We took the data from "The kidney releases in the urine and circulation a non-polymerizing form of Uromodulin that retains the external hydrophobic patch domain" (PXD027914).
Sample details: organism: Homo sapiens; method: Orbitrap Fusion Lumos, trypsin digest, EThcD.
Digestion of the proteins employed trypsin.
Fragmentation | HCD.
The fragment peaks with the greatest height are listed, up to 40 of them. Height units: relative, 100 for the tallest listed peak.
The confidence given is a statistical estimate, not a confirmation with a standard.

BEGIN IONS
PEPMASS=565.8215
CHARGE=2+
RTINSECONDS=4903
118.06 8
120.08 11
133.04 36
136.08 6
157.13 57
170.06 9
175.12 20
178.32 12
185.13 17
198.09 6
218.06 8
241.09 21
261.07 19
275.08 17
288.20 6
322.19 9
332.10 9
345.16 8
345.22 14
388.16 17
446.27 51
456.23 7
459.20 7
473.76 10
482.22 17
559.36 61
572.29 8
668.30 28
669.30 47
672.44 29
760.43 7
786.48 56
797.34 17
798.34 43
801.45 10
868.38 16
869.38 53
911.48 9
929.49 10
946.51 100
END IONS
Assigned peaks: 946.51 is y8, 559.36 is y5, 157.13 is a2, 786.48 is y7, 446.27 is y4, 133.04 is imm(C(cam)), 672.44 is y6, 175.12 is y1, 388.16 is int IC[+57.0215]N, 185.13 is b2, 275.08 is int C[+57.0215]N, 345.22 is y3, 473.76 is y8(2+), 929.49 is y8-NH3, 572.29 is b5, 345.16 is b3, 459.20 is b4, 288.20 is y2
Best hit: AIC[+57.0215]NLITGLR - confident
Modified residues: carbamidomethylation on C3; Molecular formula: C48H87N15O14S; Share of listed intensity explained: 59%; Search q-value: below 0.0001; Residues the ladder does not order: A1-I2